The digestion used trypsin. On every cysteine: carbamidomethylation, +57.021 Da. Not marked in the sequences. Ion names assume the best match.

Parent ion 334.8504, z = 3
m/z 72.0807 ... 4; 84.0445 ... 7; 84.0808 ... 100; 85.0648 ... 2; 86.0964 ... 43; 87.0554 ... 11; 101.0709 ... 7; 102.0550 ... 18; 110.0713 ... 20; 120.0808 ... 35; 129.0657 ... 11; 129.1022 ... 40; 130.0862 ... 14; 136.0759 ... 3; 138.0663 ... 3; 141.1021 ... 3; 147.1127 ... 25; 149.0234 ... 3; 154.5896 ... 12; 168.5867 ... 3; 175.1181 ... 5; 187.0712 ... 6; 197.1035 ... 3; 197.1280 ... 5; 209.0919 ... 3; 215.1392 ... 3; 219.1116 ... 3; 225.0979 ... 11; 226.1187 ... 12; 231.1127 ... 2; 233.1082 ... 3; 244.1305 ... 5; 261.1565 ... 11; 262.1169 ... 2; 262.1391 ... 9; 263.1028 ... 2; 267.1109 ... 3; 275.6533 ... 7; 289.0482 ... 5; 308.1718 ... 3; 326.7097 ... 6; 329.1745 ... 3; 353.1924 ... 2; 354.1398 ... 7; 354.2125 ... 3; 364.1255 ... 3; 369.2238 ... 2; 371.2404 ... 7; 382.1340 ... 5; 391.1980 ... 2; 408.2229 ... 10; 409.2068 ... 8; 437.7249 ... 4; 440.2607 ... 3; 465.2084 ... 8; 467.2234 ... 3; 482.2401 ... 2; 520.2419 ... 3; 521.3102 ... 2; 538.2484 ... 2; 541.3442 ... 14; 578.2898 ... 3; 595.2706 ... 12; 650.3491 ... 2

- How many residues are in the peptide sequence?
  Residue count: 8.

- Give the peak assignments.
  immonium K-NH3 = 84.0808; immonium L/I = 86.0964; y1-H2O = 129.1022; immonium F = 120.0808; y1 = 147.1127; immonium H = 110.0713; immonium E = 102.0550; y1-NH3 = 130.0862; immonium N = 87.0554; y2 = 261.1565; y3 = 408.2229; b4-NH3 = 465.2084; immonium E-H2O = 84.0445; internal-SHE = 354.1398; y2-NH3 = 244.1305; y7++ = 437.7249; precursor-NH3+++ = 329.1745; b4-NH3++ = 233.1082; b5-NH3 = 578.2898; b3-NH3++ = 168.5867; internal-SHEI = 467.2234; b3 = 353.1924; y3-NH3 = 391.1980; y5 = 650.3491; b4 = 482.2401; y4 = 521.3102

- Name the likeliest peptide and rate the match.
  KSHEIFNK
Certainty: very strong, 99%
Other possibilities: -

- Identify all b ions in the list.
  b3 and b4.

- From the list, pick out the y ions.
  y1, y2, y3, y4, y5 and y7.

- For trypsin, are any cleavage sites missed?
  1, located after K1.